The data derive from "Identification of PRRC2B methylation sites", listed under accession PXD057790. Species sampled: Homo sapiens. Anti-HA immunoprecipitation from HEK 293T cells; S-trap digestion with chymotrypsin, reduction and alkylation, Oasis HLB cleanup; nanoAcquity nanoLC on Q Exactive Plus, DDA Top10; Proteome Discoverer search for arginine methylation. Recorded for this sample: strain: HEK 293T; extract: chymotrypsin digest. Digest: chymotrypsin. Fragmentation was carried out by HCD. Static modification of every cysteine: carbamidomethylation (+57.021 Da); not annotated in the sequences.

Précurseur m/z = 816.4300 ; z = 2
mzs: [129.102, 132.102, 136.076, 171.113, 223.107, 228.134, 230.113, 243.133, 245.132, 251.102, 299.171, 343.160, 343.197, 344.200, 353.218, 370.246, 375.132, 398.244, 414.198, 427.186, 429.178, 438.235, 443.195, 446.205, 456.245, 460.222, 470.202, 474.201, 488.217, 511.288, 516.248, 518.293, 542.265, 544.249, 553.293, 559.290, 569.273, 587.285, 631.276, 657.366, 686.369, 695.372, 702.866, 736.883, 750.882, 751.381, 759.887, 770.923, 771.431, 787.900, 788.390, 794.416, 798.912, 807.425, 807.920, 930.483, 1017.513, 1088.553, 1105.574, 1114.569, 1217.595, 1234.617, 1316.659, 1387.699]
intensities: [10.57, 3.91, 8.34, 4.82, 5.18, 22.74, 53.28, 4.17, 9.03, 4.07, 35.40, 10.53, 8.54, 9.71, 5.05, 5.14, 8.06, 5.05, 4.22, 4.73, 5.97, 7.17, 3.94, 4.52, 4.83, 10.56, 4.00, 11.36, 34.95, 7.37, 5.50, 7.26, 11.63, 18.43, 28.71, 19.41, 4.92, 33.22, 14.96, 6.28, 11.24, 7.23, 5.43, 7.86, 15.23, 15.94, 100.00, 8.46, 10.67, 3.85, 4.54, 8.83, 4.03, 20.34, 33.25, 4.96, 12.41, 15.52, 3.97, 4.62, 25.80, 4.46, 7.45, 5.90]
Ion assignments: y1 +L 132.102, y4 +TRE 518.293, y9 1105.574, y9^2 553.293, y10 +E 1234.617, y12^2 +AV 702.866, y13^2 +N 759.887, b2 +IN 228.134, b3 +A 299.171, b10 1114.569, b13^2 +TRE 750.882, y2-18 243.133, y5-17 657.366, y7-17 930.483, y8-17 1017.513, y9-17 1088.553, y10-17 1217.595, y11-17 1316.659, y12-17 1387.699, y13-17^2 751.381, prec-18^2 807.425, prec-17^2 807.920, int. AV 171.113, int. NAVE 414.198
Putative peptide: INAVEASCIRTREL, probability 0.99
Molecular formula: C67H118N22O23S
Explained intensity: 49%
Observed mass: 1630.845 Da